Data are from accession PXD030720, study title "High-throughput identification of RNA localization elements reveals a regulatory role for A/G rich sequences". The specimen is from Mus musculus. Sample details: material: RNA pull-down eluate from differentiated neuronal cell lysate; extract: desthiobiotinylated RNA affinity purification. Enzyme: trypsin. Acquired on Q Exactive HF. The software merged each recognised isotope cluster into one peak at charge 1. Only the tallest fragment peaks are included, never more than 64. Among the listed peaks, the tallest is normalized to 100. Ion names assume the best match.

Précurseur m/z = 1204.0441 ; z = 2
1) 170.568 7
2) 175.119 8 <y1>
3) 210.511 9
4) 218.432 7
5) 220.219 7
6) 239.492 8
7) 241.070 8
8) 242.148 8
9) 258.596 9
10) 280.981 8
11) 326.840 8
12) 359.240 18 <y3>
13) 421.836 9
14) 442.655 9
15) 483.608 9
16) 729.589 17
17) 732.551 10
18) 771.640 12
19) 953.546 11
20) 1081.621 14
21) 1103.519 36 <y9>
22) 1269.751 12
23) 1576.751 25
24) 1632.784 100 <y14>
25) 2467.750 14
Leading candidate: ELGDSSGEGPEFVEEEEEVALR
P(correct): 0.60
Lower-ranked matches: none